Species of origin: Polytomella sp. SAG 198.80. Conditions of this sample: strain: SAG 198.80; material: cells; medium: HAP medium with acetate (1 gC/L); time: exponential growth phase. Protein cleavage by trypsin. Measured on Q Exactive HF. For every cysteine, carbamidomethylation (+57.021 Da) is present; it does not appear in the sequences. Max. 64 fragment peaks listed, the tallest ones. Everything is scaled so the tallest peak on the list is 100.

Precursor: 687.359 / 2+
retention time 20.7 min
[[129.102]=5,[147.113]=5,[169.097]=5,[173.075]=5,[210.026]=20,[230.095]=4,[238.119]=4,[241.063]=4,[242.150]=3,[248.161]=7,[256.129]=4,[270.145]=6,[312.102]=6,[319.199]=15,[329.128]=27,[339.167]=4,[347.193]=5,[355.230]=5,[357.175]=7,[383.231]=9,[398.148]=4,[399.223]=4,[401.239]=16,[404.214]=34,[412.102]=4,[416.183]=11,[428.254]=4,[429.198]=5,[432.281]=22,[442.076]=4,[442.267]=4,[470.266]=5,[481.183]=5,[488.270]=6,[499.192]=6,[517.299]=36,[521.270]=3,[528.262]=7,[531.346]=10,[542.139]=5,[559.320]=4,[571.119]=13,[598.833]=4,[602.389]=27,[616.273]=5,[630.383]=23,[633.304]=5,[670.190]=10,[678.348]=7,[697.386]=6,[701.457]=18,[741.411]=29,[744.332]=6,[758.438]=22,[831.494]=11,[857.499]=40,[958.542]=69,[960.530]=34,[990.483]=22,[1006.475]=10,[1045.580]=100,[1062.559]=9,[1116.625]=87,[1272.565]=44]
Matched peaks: y1 +K (147.113) | y3 +AE (347.193) | y4 +G (404.214) | y5 +L (517.299) | y6 +I (630.383) | y7 +Q (758.438) | y8 +V (857.499) | y9 +T (958.542) | y10 +S (1045.580) | y11 +A (1116.625) | b3 +CPA (329.128) | b6 +STV (616.273) | b7 +Q (744.332) | y1-H2O (129.102) | y7-NH3 (741.411) | y12-NH3++ (598.833) | b4-H2O (398.148) | b5-H2O (499.192) | a2 (230.095) | precursor-H2O++ (678.348) | int. PA (169.097) | int. PAS-H2O (238.119) | int. QI (242.150) | int. PAS (256.129) | int. PAST (357.175) | int. TVQI (442.267)
ID: CPASTVQILGAEK - almost certain
Modifications: only the fixed ones
Matched intensity: 58%
Cleavages seen: 10 of 12
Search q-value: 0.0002
Protein: Nucleolar protein 56 (PPAR00522_LOCUS3301, A0A7S0YB79)
Observed mass: 1372.703 Da
Stretches of unproven order: C1-P2, A11-E12